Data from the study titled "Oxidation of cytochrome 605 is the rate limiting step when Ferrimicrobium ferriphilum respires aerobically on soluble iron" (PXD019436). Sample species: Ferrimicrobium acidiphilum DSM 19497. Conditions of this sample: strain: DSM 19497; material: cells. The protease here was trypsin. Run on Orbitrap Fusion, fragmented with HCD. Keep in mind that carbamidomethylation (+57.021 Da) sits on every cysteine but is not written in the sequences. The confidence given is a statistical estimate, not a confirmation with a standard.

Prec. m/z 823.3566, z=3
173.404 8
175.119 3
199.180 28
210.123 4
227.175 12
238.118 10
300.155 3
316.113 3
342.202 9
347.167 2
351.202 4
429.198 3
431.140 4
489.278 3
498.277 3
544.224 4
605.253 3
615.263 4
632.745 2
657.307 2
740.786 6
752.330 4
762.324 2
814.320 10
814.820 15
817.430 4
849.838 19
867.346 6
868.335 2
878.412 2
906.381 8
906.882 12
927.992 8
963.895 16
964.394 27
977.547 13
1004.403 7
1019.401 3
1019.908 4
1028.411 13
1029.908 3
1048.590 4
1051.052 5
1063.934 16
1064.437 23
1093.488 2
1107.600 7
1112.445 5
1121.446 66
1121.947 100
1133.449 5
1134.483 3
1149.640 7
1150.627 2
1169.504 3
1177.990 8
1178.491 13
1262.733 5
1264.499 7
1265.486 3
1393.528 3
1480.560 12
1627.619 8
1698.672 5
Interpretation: LLDAEDLAFSEMEHDFEEGDR
Confidence in the match: high, 99%
Modifications: none
Chemical formula: C105H154N26O41S
Backbone bonds with an ion: 17 of 20
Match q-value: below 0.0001
Protein: Uncharacterized protein (FEAC_18820, A0A0D8FSZ4)
Position in protein: 17-37
Organism: Ferrimicrobium acidiphilum
Observed mass: 2467.048 Da
Order not shown by the fragments: D15-F16, G19-D20
Annotation: y1 at 175.119, y3 at 347.167, y5 at 605.253, y7 at 867.346, y8 at 1004.403, y9 at 1133.449, y10 at 1264.499, y10++ at 632.745, y11 at 1393.528, y12 at 1480.560, y12++ at 740.786, y13 at 1627.619, y13++ at 814.320, y14 at 1698.672, y14++ at 849.838, y15++ at 906.381, y16++ at 963.895, y17++ at 1028.411, y18++ at 1063.934, y19++ at 1121.446, y20++ at 1177.990, b2 at 227.175, b3 at 342.202, b6 at 657.307, y17-H2O++ at 1019.401, y17-NH3++ at 1019.908, y19-H2O++ at 1112.445, a2 at 199.180, internal LDA at 300.155, internal DAE at 316.113, internal LDAE at 429.198, internal DAED at 431.140, y13++ iso1 at 814.820, y15++ iso1 at 906.882, y16++ iso1 at 964.394, y18++ iso1 at 1064.437, y19++ iso1 at 1121.947, y20++ iso1 at 1178.491